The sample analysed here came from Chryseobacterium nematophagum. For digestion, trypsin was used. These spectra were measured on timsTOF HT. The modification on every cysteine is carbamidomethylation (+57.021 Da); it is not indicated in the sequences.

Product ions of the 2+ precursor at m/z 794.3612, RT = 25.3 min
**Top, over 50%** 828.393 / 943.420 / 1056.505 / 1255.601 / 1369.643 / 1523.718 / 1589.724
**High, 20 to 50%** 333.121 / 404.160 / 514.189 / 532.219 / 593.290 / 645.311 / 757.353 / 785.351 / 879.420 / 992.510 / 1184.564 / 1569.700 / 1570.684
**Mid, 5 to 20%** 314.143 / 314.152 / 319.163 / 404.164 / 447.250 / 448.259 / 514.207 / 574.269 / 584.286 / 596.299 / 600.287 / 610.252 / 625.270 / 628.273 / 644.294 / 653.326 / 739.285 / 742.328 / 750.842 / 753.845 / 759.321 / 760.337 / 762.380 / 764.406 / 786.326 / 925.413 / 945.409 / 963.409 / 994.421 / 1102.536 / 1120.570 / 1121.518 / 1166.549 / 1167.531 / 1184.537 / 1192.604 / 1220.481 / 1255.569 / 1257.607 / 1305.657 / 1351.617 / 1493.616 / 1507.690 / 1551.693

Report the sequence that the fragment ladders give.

For the precursor at m/z 794.3612 in charge state 2+, the neutral mass is 1586.708 Da.

From a start of water plus a proton (19.018), the y ions read from the C-terminal end:
y ion 319.163: +300.145 = a gap, not read here
y ion 447.250: +128.087 = K
y ion 757.353: +310.103 = perhaps M(+15.99) + Y (order unknown)
y ion 828.393: +71.040 = A
y ion 943.420: +115.027 = D
y ion 1056.505: +113.085 = L/I
y ion 1184.564: +128.059 = Q
y ion 1255.601: +71.037 = A
y ion 1369.643: +114.042 = N
MH+ exceeds the last y ion by 218.07, corresponding to perhaps A + M(+15.99), or M + S (order unknown)

b series from the N-terminal end, starting value H+ (1.007):
b ion 333.121: +332.114 = a gap, not read here
b ion 404.160: +71.039 = A
b ion 532.219: +128.059 = Q
b ion 645.311: +113.092 = L/I
b ion 760.337: +115.026 = D
b ion 994.421: +234.084 = perhaps A + Y, or F + S, or M(+15.99) + S (order unknown)

b 994.421 plus y 757.353 differs from the neutral mass plus two protons by 163.05 = Y
b 994.421 plus y 447.250 differs from the neutral mass plus two protons by 147.05 = M(+15.99)

Sequence with mass gaps: [218.07]NAQLDAYM[Oxidation]K[300.145]. I and L are not distinguished.

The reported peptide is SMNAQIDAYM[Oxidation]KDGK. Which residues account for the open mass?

SM accounts for the 218.07 gap (calc. 218.073).
DGK accounts for the 300.145 gap (calc. 300.143).
The whole peptide comes to 1586.707 Da, against 1586.708 measured.

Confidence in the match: 0.99
Annotation: NAQ internal at 314.143; y3 at 319.163; b3 at 333.121; b4 at 404.160; y4 at 447.250; b5-H2O at 514.207; b5 at 532.219; b6-NH3 at 628.273; b6 at 645.311; b7-H2O at 742.328; y13²⁺ at 750.842; y6 at 757.353; b7 at 760.337; precursor-H2O²⁺ at 785.351; y7 at 828.393; y8-CH4SO at 879.420; y8-H2O at 925.413; y8 at 943.420; y9-CH4SO at 992.510; b9 at 994.421; y9 at 1056.505; y10-CH4SO at 1120.570; y10-H2O at 1166.549; y10-NH3 at 1167.531; y10 at 1184.564; y11 at 1255.601; y12-H2O at 1351.617; y12 at 1369.643